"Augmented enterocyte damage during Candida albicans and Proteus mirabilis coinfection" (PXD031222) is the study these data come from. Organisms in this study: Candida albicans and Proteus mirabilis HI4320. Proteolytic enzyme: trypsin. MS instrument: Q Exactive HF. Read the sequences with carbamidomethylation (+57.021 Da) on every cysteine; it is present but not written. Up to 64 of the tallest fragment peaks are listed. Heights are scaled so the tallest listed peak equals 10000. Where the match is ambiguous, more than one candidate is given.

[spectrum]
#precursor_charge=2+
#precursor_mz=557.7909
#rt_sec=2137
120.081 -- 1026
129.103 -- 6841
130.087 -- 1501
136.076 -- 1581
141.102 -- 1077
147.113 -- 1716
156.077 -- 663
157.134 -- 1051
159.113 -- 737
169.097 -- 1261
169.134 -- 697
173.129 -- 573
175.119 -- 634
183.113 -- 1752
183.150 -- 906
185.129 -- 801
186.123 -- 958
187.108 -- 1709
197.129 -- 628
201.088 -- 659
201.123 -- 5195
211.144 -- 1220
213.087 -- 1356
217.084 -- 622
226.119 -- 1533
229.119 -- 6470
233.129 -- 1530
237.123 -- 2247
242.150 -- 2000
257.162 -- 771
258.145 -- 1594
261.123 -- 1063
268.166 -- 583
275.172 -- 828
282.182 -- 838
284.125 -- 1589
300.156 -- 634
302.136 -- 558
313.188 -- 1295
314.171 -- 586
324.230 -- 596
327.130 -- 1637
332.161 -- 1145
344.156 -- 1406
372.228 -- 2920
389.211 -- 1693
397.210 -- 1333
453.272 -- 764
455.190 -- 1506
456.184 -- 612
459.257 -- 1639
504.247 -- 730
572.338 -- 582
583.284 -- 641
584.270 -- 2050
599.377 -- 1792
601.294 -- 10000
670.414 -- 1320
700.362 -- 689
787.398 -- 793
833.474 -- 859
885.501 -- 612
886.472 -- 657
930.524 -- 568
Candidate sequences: {"IDVSVPDNQK": 0.99}
Chemical formula: C47H79N13O18
Monoisotopic mass: 1113.5666 Da
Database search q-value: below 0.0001
Source protein: NADPH:quinone reductase (qor, B4EYI5)
Species: Proteus mirabilis
Precursor neutral mass: 1113.567 Da
Identified fragments: y1-H2O 129.103; y1-NH3 130.087; y1 147.113; a2 201.123; b2 229.119; y2-H2O 257.162; y2-NH3 258.145; y2 275.172; int(DVS-H2O) 284.125; int(DVS) 302.136; int(PDN) 327.130; y3 389.211; b4-H2O 397.210; int(PDNQ) 455.190; y4 504.247; y5-H2O 583.284; y5-NH3 584.270; y5 601.294; y6 700.362; y7 787.398; y8 886.472
Apparently also in the isolation window: GKPYAPLLEK [z=2] - b2 186.123; y5 599.377; y6 670.414; y7 833.474; y8 930.524